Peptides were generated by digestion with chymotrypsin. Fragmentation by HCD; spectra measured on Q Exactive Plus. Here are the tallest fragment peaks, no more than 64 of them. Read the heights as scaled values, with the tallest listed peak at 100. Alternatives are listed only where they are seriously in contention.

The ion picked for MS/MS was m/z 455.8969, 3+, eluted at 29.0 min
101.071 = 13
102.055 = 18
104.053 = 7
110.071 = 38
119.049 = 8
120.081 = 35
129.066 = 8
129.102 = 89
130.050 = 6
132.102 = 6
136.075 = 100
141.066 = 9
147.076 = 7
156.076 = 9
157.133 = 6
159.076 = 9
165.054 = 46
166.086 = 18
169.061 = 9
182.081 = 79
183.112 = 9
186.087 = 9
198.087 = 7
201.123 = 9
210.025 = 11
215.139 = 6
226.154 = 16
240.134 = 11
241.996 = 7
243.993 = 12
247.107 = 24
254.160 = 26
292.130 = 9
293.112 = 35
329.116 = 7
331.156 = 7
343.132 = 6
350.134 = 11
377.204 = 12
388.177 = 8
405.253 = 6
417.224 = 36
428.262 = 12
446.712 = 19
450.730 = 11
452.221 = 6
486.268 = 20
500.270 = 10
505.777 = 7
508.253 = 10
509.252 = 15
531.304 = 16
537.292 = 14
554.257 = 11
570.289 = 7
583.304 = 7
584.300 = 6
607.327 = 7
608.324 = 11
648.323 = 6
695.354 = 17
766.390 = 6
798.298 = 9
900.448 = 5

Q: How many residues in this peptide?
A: It has 11 residues.

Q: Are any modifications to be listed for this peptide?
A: None to report.

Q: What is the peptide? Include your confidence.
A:
  RPYPKEEVGQY (0.99)

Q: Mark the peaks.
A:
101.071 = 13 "Imm-Q"
102.055 = 18 "Imm-E"
104.053 = 7 "none"
110.071 = 38 "none"
119.049 = 8 "none"
120.081 = 35 "none"
129.066 = 8 "none"
129.102 = 89 "none"
130.050 = 6 "none"
132.102 = 6 "none"
136.075 = 100 "Imm-Y"
141.066 = 9 "none"
147.076 = 7 "none"
156.076 = 9 "none"
157.133 = 6 "none"
159.076 = 9 "none"
165.054 = 46 "none"
166.086 = 18 "none"
169.061 = 9 "none"
182.081 = 79 "y1"
183.112 = 9 "none"
186.087 = 9 "none"
198.087 = 7 "none"
201.123 = 9 "none"
210.025 = 11 "none"
215.139 = 6 "none"
226.154 = 16 "none"
240.134 = 11 "none"
241.996 = 7 "none"
243.993 = 12 "none"
247.107 = 24 "none"
254.160 = 26 "b2"
292.130 = 9 "y2-H2O"
293.112 = 35 "y2-NH3"
329.116 = 7 "none"
331.156 = 7 "none"
343.132 = 6 "none"
350.134 = 11 "y3-NH3"
377.204 = 12 "b6-H2O^2+"
388.177 = 8 "none"
405.253 = 6 "none"
417.224 = 36 "b3"
428.262 = 12 "none"
446.712 = 19 "none"
450.730 = 11 "b7^2+"
452.221 = 6 "none"
486.268 = 20 "int PYPK"
500.270 = 10 "b8^2+"
505.777 = 7 "none"
508.253 = 10 "none"
509.252 = 15 "none"
531.304 = 16 "none"
537.292 = 14 "none"
554.257 = 11 "none"
570.289 = 7 "none"
583.304 = 7 "int PKEEV"
584.300 = 6 "none"
607.327 = 7 "none"
608.324 = 11 "none"
648.323 = 6 "none"
695.354 = 17 "none"
766.390 = 6 "none"
798.298 = 9 "none"
900.448 = 5 "b7"

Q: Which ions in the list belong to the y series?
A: y1.

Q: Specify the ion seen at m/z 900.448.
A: Peak at m/z 900.448, assigned b7: the first 7 residues (RPYPKEE), charge 1+.